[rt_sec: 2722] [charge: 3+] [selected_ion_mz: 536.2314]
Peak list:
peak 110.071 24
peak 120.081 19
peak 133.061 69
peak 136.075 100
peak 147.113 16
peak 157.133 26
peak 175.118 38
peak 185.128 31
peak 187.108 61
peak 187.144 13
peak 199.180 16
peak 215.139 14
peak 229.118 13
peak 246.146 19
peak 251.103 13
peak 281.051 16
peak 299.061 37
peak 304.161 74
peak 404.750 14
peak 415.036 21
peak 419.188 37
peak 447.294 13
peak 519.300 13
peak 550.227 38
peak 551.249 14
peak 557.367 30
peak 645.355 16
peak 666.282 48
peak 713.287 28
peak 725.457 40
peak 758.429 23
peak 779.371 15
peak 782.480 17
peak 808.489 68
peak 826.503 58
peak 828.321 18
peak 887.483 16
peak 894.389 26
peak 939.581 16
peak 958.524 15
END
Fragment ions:
110.071 → Imm-H
136.075 → Imm-Y
175.118 → y1
187.108 → a2
229.118 → int. DI
304.161 → y2
419.188 → y3
550.227 → y4
551.249 → b5
666.282 → b6
713.287 → y5
779.371 → b7
828.321 → y6
894.389 → b8
ID: DVQHADIDYMDER - confident
Calculated mass: 1605.6729 Da
Error: -0.4 ppm
Matched intensity: 45%
Bond coverage: 8 of 12
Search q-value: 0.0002
Species: Homo sapiens

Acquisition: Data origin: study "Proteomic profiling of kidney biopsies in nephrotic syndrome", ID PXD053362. Origin (species): Homo sapiens. FFPE biopsy sections laser-microdissected (glomeruli, tubulointerstitium); SDS lysis with ultrasonication, S-Trap trypsin digestion, Oligo R3 desalting; nanoLC on CSH C18 column with UltiMate 3000 coupled to Orbitrap Exploris 480, label-free DDA, MaxQuant. Sample conditions: material: laser-microdissected kidney biopsy tissue (FFPE); clinical group: idiopathic nephrotic syndrome. Protease: trypsin. Instrument: Orbitrap Exploris 480; fragmentation: HCD.